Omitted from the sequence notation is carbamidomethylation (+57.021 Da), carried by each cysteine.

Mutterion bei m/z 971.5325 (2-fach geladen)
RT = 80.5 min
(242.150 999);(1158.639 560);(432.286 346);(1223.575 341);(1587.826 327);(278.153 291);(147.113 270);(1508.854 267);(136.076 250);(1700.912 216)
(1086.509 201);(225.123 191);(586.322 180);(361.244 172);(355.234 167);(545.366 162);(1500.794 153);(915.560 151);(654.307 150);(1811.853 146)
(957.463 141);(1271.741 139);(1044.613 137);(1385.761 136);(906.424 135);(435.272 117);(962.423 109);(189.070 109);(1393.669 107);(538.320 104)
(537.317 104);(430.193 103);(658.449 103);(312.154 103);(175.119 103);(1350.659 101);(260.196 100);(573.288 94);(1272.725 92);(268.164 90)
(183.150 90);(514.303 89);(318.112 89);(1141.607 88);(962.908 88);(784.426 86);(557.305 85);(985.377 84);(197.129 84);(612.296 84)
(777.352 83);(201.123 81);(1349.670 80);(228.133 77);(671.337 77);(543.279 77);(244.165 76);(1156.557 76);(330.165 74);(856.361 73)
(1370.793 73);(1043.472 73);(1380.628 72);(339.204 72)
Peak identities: y1 +K (147.11); y2 +I (260.20); y3 +T (361.24); y4 +A (432.29); y5 +I (545.37); y6 +L (658.45); y8 +EQ (915.56); y9 +E (1044.61); y10 +N (1158.64); y11 +I (1271.74); y12 +N (1385.76); y13 +D (1500.79); y14 +S (1587.83); y15 +L (1700.91); b2 +LQ (242.15); b3 +L (355.23); b6 +SDN (671.34); b7 +I (784.43); b10 +NEE (1156.56); y10-NH3 (1141.61); b2-NH3 (225.12); b6-NH3 (654.31); int(LS) (201.12); int(NI) (228.13); int(LSDN) (430.19)
First choice: LQLSDNINEEQLIATIK, 99%
Mods: none | Share of listed intensity explained: 52% | Cleavages seen: 15 of 16 | Observed mass: 1941.050 Da | Order taken from the database: L1-Q2

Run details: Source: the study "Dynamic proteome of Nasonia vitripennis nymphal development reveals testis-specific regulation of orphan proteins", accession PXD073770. Sample species: Nasonia vitripennis. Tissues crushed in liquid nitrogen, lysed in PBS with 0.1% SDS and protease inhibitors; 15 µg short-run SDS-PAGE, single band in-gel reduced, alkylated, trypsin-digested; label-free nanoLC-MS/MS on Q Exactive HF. Cleavage enzyme: trypsin. Analysis was carried out on Q Exactive HF.